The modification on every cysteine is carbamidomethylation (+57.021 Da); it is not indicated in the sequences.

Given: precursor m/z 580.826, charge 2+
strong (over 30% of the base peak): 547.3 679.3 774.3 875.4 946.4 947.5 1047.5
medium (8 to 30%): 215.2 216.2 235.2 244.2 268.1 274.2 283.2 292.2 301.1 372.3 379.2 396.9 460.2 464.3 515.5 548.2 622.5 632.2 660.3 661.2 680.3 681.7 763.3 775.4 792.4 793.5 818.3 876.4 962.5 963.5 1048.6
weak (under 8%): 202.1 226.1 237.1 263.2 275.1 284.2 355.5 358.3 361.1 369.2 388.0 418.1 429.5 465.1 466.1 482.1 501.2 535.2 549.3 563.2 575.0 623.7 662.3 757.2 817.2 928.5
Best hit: ITATNISWVR
Match confidence: 99%
Other possibilities: n/a
PTMs: none
Explained intensity: 50%
Protein: tRNA-specific 2-thiouridylase MnmA (mnmA, O35020)
Protein positions: 284-293
Organism: Bacillus subtilis
Measured neutral mass: 1159.637 Da
Order taken from the database: V9-R10
Fragment ions:
215.2,b2
268.1,b3-H2O
274.2,y2
369.2,b4-H2O
460.2,y3
501.2,b5
547.3,y4
548.2,y4 isotope
660.3,y5
661.2,y5 isotope
774.3,y6
775.4,y6 isotope
875.4,y7
876.4,y7 isotope
928.5,y8-H2O
946.4,y8
947.5,y8 isotope
1047.5,y9
1048.6,y9 isotope

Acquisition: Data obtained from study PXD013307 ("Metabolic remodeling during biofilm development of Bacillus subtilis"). Species of origin: Bacillus subtilis subsp. subtilis NCIB 3610 = ATCC 6051 = DSM 10. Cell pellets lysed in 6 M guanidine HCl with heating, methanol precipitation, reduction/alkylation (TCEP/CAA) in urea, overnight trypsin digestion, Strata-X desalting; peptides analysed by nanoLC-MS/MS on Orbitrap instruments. Sample details: strain: NCIB 3610; material: pellicle biofilm cells; time: 32 h. Peptides were generated by digestion with trypsin. The data were collected using HCD fragmentation. Low-resolution MS/MS; allow 0.5 m/z on fragment masses.